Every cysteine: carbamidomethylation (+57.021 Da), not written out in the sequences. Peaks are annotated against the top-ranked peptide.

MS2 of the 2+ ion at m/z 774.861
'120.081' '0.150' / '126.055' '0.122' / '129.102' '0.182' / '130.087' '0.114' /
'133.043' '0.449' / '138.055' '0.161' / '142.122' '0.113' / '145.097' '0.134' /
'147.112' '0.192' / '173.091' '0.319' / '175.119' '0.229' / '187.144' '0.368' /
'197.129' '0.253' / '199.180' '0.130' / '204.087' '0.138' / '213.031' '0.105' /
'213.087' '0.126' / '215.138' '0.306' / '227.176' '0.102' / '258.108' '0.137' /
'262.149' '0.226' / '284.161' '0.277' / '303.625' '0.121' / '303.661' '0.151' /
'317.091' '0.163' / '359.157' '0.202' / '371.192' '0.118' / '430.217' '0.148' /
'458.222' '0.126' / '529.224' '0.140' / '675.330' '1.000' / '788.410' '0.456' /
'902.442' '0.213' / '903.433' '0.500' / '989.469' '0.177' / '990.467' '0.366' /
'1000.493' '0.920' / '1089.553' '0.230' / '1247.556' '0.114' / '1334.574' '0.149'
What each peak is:
147.11: y1
675.33: y6
788.41: y7
903.43: y8
1000.49: y9
1247.56: y11
1334.57: y12
215.14: b2
129.10: y1-H2O
130.09: y1-NH3
197.13: b2-H2O
284.16: b3-H2O
371.19: b4-H2O
187.14: a2
213.09: internal-PD
529.22: internal-PSQTD
133.04: Imm-C(cam)
Peptide: LTSSCPDLPSQTDK (0.99)
Matched intensity: 59%
Cleavages seen: 7 of 13
Protein: Syntaxin-17 (STX17, P56962)
Position in protein: 286-299
Taxon: Homo sapiens
Residues the ladder does not order: L1-T2, S4-C5, P9-D13

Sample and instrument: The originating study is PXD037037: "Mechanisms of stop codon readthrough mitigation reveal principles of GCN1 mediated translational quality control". Species listed for the study: Caenorhabditis elegans and Homo sapiens. Protease used: trypsin. The peptide ions were fragmented by HCD; the mass spectrometer was Q Exactive HF.